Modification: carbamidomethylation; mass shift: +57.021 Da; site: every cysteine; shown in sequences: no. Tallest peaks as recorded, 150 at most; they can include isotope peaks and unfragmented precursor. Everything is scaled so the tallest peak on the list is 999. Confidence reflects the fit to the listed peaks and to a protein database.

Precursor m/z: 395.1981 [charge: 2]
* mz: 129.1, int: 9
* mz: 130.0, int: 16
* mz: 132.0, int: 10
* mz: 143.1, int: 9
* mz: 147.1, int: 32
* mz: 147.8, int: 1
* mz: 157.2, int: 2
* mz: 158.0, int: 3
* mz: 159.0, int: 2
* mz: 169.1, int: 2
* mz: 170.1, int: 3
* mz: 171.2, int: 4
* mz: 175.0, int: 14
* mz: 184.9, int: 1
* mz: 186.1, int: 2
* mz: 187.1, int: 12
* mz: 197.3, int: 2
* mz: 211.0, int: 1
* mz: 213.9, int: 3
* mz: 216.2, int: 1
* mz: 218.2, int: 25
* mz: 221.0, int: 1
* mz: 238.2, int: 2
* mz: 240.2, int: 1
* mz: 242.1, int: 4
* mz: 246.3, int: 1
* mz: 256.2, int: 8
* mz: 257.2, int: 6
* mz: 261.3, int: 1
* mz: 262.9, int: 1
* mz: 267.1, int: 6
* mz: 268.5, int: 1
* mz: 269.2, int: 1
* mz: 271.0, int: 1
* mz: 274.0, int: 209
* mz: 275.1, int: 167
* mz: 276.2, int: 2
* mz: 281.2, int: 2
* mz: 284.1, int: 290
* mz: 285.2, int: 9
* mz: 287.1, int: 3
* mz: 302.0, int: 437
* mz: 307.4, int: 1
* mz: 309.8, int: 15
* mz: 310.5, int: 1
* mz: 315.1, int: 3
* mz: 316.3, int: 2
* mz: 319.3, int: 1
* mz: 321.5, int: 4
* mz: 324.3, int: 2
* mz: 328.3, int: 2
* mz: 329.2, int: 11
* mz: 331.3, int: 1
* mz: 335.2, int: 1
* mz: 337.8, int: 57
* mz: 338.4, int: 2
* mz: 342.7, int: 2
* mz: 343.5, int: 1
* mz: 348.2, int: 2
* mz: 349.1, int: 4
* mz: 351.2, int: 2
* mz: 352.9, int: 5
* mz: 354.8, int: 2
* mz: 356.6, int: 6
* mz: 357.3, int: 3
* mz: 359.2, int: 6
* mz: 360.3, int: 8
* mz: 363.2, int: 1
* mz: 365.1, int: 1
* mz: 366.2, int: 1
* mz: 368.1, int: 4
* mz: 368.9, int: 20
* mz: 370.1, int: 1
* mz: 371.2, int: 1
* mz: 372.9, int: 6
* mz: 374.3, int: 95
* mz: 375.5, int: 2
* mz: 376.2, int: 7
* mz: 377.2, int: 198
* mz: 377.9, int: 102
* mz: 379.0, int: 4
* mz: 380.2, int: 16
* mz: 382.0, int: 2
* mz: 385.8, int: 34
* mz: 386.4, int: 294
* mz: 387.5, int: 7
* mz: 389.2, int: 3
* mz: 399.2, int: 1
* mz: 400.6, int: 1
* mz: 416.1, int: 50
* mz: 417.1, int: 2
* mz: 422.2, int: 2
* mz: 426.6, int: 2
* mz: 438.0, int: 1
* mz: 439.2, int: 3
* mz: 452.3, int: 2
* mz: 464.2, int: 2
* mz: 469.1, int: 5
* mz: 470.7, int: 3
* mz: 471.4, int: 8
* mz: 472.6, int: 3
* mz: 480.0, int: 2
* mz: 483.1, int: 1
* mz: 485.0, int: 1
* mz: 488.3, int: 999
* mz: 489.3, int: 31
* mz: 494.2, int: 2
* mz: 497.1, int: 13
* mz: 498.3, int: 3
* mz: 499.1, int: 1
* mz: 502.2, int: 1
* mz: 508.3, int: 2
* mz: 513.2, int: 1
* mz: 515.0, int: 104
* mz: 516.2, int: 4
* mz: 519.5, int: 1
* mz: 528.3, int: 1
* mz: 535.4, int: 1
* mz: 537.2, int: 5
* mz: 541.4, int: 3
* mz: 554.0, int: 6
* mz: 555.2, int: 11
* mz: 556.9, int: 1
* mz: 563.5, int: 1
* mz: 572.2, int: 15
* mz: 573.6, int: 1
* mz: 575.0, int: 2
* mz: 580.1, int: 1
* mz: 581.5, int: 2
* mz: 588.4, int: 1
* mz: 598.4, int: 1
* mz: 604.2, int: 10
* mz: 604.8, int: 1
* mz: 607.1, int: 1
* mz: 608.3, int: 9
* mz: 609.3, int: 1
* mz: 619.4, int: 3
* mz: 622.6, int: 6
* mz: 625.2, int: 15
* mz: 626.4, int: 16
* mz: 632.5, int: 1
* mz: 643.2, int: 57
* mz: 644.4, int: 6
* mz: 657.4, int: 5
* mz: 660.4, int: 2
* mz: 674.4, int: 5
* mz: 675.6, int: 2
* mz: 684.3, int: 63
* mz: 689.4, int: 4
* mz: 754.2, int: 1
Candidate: DWNVGAK
Assignment confidence: secure
Formula: C35H52N10O11
Calculated mass: 788.3817 Da
Mass error: -0.1 ppm
Intensity explained: 71%
Backbone bonds with an ion: 6 of 6
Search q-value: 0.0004
Protein: Spidroin 2A variant 1 (Spidroin2A1, A0A8X7BKE3)
Protein's organism: Trichonephila clavipes
Order not shown by the fragments: none
Explained peaks:
- 147.1: y1
- 218.2: y2
- 274.0: a2
- 284.1: b2-18
- 302.0: b2
- 337.8: y6^2
- 374.3: y4
- 375.5: y4+i
- 386.4: parent-18^2
- 416.1: b3
- 417.1: b3+i
- 488.3: y5
- 489.3: y5+i
- 515.0: b4
- 643.2: b6

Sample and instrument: Origin (species): Trichonephila clavipes. Experimental condition: material: dragline silk. Protease used: trypsin. What were the spectra measured on? LTQ Orbitrap. Expect fragment mass errors of up to 0.5 m/z.